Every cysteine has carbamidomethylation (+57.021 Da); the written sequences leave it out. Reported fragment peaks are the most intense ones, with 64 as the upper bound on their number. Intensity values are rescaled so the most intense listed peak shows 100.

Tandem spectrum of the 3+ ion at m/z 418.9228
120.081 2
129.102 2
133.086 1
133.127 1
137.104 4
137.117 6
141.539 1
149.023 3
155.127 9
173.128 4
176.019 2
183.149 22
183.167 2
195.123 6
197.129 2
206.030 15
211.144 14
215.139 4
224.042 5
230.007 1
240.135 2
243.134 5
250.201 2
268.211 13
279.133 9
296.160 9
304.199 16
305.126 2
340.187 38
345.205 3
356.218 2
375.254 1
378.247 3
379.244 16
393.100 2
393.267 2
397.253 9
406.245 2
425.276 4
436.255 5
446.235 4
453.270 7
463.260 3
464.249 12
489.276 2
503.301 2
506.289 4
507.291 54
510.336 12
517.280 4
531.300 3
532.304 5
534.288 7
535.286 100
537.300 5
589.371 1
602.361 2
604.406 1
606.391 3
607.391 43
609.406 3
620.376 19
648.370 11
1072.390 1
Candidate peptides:
* ER[Label:13C(6)15N(4)]PAAIPIEIK[Label:13C(6)15N(2)] - near certain, 99%
Modified residues: a heavy SILAC label on R2 and a heavy SILAC label on K11
Formula: C44[13C]12H97N9[15N]6O16
Share of listed intensity explained: 80%
Bond coverage: 8 of 10
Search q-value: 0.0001
Species: Homo sapiens
Fragment annotation:
155.127	y_1
268.211	y_2
397.253	y_3
510.336	y_4
607.391	y_5
304.199	y_5²⁺
296.160	b_2
464.249	b_4
535.286	b_5
648.370	b_6
137.117	y_1-H2O
250.201	y_2-H2O
379.244	y_3-H2O
279.133	b_2-NH3
446.235	b_4-H2O
517.280	b_5-H2O
436.255	a_4
507.291	a_5
620.376	a_6
183.149	int IP-CO
211.144	int IP
215.139	int IE-CO
240.135	int PAA
243.134	int IE
340.187	int PIE
356.218	int IEI
406.245	int R[Label:13C(6)15N(4)]PAA
453.270	int IPIE

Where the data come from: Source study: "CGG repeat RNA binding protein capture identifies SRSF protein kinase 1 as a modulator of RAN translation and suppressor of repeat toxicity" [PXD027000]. The sample originates from Homo sapiens. Recorded for this sample: strain: HEK293T; material: cells; extract: FLAG pull-down of PP7-tagged RNA. Peptides were produced with trypsin as the protease. Acquisition: HCD on Orbitrap Fusion.